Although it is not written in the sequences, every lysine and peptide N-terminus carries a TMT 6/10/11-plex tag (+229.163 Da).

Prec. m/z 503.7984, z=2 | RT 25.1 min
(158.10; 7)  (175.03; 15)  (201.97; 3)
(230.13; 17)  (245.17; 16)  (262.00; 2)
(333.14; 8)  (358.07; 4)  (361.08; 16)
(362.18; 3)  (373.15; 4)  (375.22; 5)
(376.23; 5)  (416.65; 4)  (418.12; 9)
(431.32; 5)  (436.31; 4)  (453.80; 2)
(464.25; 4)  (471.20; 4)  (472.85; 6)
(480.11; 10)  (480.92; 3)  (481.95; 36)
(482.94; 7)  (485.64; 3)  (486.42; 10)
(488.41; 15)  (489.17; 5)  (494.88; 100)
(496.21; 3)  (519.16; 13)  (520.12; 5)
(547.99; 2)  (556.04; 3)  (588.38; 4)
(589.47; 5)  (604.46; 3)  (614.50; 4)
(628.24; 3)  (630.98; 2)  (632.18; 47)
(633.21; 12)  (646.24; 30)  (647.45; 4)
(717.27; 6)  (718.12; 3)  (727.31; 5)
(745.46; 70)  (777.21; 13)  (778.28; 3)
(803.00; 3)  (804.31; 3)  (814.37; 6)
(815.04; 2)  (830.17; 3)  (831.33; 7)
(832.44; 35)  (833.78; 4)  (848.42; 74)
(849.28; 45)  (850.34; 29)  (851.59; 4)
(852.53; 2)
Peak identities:
m/z 175.03: y1
m/z 262.00: y2
m/z 333.14: a1
m/z 358.07: y3-NH3
m/z 361.08: b1
m/z 362.18: b1 M+1
m/z 375.22: y3
m/z 418.12: b2
m/z 471.20: y4-NH3
m/z 488.41: y4
m/z 494.88: prec-H2O++
m/z 519.16: b3
m/z 520.12: b3 M+1
m/z 628.24: y6-H2O
m/z 632.18: b4
m/z 633.21: b4 M+1
m/z 646.24: y6
m/z 727.31: b5-H2O
m/z 745.46: b5
m/z 814.37: b6-H2O
m/z 832.44: b6
Top candidate: MGTLLSR
Match confidence: 99%
Alternative assignments: none close
Mods: only the fixed ones; Elemental formula: C40[13C]4H80N11[15N]O12S; Calculated mass: 1005.5844 Da; Bonds covered: 6 of 6; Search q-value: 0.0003; Protein: Tyrosine--tRNA ligase, mitochondrial (YARS2, Q9Y2Z4); Residues: 195-201; Protein's organism: Homo sapiens; Measured neutral mass: 1005.582 Da; Residues whose order the peaks leave open: none

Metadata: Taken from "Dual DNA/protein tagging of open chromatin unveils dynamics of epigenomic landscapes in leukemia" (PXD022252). The sample is from Homo sapiens. Sample conditions: material: nuclear lysate; extract: streptavidin enrichment of biotin-tagged chromatin proteins. The proteins underwent trypsin digestion. These are CID spectra acquired on LTQ Orbitrap. MS2 resolution: low (0.5 m/z tolerance).